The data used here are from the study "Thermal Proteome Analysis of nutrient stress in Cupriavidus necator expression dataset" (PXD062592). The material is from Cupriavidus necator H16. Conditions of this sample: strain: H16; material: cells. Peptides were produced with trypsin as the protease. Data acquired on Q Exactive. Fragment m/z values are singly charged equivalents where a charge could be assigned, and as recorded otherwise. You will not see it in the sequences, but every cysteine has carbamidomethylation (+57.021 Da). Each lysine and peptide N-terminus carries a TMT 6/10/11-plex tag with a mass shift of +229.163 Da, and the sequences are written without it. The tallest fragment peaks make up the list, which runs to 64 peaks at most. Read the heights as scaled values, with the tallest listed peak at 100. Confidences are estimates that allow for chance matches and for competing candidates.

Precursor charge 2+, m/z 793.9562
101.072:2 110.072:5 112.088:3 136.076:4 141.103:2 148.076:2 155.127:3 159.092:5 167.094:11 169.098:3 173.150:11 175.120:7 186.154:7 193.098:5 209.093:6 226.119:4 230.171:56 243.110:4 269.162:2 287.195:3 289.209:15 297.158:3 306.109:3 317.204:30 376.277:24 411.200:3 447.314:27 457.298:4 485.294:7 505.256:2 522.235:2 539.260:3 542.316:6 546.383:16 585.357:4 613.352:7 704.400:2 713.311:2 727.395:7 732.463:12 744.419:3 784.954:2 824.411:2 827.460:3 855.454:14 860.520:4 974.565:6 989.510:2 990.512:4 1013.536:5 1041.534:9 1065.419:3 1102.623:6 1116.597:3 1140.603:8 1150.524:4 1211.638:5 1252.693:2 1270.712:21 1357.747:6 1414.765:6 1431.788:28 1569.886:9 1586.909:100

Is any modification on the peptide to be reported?
None.

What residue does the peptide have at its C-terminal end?
Lysine (K).

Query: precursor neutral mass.
Subtract 1.00728 from the m/z and multiply the result by 2: 1585.898 Da.

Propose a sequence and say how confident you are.
SPAGANQWVAK (99%)

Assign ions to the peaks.
m/z 376.277: y1
m/z 447.314: y2
m/z 546.383: y3
m/z 732.463: y4
m/z 860.520: y5
m/z 974.565: y6
m/z 1102.623: y8
m/z 1270.712: y10
m/z 317.204: b1
m/z 485.294: b3
m/z 542.316: b4
m/z 613.352: b5
m/z 727.395: b6
m/z 855.454: b7
m/z 1041.534: b8
m/z 1140.603: b9
m/z 1211.638: b10
m/z 289.209: a1
m/z 457.298: a3
m/z 585.357: a5
m/z 827.460: a7
m/z 1013.536: a8
m/z 784.954: prec-H2O^2+
m/z 1586.909: prec
m/z 141.103: internal PA-CO
m/z 169.098: internal PA
m/z 226.119: internal PAG
m/z 243.110: internal NQ
m/z 297.158: internal PAGA
m/z 411.200: internal PAGAN
m/z 539.260: internal PAGANQ
m/z 101.072: Imm-Q
m/z 159.092: Imm-W
m/z 230.171: tag ion